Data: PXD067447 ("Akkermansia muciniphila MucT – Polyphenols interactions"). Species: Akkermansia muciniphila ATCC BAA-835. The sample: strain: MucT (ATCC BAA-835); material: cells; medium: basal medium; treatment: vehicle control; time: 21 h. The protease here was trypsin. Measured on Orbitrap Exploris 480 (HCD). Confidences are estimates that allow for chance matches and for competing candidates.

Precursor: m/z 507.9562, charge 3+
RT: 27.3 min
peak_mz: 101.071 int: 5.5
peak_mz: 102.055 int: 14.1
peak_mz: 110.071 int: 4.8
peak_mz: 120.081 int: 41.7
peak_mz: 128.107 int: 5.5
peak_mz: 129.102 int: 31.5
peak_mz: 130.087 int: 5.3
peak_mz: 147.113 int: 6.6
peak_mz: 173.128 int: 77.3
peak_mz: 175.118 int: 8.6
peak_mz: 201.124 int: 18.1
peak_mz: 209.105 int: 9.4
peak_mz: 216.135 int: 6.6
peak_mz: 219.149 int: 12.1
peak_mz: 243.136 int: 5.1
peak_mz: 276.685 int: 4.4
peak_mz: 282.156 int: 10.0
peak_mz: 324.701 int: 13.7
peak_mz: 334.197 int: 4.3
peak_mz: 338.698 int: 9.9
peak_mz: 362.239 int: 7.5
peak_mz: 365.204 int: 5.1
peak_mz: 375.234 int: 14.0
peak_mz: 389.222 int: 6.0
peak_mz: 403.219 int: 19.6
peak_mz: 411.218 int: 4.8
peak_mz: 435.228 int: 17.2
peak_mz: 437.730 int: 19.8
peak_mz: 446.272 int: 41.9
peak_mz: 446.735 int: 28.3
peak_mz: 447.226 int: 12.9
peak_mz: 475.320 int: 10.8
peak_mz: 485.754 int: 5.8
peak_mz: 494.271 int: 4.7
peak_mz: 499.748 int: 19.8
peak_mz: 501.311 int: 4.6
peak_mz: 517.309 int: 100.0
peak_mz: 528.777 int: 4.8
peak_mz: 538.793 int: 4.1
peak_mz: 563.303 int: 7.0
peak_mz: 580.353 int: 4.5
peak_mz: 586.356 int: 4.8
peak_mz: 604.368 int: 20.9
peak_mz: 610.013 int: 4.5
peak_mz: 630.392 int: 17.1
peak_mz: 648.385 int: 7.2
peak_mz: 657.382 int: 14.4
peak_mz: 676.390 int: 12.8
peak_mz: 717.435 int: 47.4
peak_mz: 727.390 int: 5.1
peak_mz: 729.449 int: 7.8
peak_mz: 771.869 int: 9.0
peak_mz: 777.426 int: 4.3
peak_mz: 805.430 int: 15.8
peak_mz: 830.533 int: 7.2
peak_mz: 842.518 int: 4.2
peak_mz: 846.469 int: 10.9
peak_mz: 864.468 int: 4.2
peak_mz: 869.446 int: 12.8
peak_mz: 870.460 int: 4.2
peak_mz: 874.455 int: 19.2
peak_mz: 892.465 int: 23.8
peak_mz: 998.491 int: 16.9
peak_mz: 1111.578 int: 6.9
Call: AHRPTLESIAASIR 99%
Mods: none | Theoretical neutral mass: 1520.8423 Da | Cleavages seen: 10 of 13 | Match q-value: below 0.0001 | Protein: Transketolase central region (Amuc_0886, B2UQI4) | Taxon: Akkermansia muciniphila
Interpreted peaks: 102.06 immonium E; 110.07 immonium H; 173.13 SI-CO internal; 175.12 y1; 201.12 SI internal; 209.11 b2; 282.16 b5^2+; 338.70 b6^2+; 365.20 b3; 375.23 y3; 403.22 b7^2+; 437.73 b8-H2O^2+; 446.27 y4; 446.74 b8^2+; 494.27 b9-H2O^2+; 517.31 y5; 538.79 b10^2+; 563.30 b5; 630.39 y6; 657.38 y12^2+; 676.39 b6; 805.43 b7; 846.47 y8; 864.47 a8; 874.46 b8-H2O; 892.47 b8